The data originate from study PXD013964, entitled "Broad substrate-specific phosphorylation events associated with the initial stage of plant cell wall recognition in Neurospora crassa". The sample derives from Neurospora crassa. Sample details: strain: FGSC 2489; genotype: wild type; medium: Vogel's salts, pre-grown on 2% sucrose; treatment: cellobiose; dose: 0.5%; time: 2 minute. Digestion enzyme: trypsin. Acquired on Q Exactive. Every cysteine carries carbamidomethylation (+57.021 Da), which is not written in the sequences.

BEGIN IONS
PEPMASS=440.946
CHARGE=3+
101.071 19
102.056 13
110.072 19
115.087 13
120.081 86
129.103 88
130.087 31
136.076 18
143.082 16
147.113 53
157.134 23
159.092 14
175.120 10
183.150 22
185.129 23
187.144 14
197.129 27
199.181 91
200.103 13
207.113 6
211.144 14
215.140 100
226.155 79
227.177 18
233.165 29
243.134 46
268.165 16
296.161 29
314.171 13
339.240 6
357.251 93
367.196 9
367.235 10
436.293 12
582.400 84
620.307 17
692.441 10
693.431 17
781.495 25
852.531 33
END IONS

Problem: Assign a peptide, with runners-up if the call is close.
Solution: LLELAAQPKPIK
Match probability: 0.99

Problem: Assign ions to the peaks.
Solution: [(101.071, "imm. Q"), (102.056, "imm. E"), (129.103, "y1-H2O"), (130.087, "y1-NH3"), (147.113, "y1"), (199.181, "a2"), (227.177, "b2"), (296.161, "internal ELA-H2O"), (314.171, "internal ELA"), (339.240, "y3-H2O"), (357.251, "y3"), (436.293, "internal PKPI"), (582.400, "y5"), (693.431, "y6-NH3"), (781.495, "y7"), (852.531, "y8")]

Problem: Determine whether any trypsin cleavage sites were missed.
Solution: Count: 0.